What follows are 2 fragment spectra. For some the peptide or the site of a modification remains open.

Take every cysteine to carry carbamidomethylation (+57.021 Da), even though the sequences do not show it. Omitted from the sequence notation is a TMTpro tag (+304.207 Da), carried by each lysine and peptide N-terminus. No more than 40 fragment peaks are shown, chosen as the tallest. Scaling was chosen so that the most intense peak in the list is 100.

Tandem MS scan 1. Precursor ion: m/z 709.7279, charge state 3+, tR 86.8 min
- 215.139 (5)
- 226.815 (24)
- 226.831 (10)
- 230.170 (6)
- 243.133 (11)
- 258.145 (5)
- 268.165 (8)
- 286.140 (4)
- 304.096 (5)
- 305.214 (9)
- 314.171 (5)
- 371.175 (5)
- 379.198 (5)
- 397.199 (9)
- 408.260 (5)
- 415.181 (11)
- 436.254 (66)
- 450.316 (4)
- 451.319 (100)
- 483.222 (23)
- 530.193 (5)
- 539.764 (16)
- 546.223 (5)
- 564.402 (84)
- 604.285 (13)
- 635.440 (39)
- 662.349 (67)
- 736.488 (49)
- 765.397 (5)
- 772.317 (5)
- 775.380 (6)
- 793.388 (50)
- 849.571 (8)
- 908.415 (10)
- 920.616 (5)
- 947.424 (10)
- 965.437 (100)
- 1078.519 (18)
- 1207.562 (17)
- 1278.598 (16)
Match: MPEMN(deam)GLEALTAIK
Probability correct: 50%
Also possible: MPEMN(deam)GIEALTAIK, probability 50%
Fragment annotation for the first candidate:
  215.139 int LT
  243.133 int LE
  286.140 int N(deam)GL
  304.096 int MN(deam)G
  305.214 intact tag
  314.171 int LEA
  408.260 a1
  415.181 int N(deam)GLE
  436.254 b1
  451.319 y1
  530.193 int PEMN(deam)G
  564.402 y2
  635.440 y3
  662.349 b3
  736.488 y4
  765.397 a4
  775.380 b4-H2O
  793.388 b4
  849.571 y5
  908.415 b5
  920.616 y6
  947.424 b6-H2O
  965.437 b6
  1078.519 b7
  1207.562 b8
  1278.598 b9

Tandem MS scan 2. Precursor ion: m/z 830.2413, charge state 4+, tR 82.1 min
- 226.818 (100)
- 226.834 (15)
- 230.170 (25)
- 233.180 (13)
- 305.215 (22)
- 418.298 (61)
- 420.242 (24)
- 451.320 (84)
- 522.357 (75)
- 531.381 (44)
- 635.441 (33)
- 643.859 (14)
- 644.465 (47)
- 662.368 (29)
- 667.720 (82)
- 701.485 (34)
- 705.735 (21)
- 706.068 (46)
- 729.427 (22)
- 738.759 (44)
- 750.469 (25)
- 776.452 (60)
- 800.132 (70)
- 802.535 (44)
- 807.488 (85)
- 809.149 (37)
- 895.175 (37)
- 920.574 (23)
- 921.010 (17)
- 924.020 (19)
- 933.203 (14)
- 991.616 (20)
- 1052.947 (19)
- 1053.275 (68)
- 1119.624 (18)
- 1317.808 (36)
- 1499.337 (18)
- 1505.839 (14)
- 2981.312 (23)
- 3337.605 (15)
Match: DIEPDKFKN(deam)NVLALGDLAK
Probability correct: 65%
Also possible: DIEPDKFKNN(deam)VLALGDLAK, probability 30%
Fragment annotation for the first candidate:
  305.215 intact tag
  420.242 b1
  451.320 y1
  522.357 y2
  635.441 y3
  662.368 b3
  667.720 b9+++
  705.735 b10+++
  706.068 b10+++ isotope
  738.759 b11+++
  750.469 y4
  776.452 b12+++
  800.132 b13+++
  807.488 y5
  895.175 b16+++
  920.574 y6
  991.616 y7
  1317.808 y10

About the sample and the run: Protein cleavage by trypsin. What were the spectra measured on? Orbitrap Fusion Lumos.